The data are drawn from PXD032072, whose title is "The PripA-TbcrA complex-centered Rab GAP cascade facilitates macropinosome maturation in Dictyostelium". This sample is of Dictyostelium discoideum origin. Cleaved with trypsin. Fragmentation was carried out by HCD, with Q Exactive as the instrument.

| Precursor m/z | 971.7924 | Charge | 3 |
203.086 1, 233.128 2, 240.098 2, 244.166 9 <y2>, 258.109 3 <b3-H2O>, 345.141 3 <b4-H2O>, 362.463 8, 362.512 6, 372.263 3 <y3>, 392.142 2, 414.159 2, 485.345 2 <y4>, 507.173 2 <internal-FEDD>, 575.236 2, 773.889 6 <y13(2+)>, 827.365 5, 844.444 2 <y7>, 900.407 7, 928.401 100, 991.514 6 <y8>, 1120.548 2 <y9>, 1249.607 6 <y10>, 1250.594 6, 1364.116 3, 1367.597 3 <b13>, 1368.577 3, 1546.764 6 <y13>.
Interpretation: STSSSTLDSKEDEPSIEEFEDDIKPK
Probability: 0.90
Mods: none
Calculated monoisotopic mass: 2912.3299 Da
Intensity explained: 27%
Cleavages seen: 8 of 25
Source protein: Small heat shock protein hspG6 (hspG6, Q8MMN1)
Location: 97-122
Organism: Dictyostelium discoideum
Precursor neutral mass: 2912.355 Da
Order not fixed by the main ion series: S1-E13, P14-I16, E20-D22, P25-K26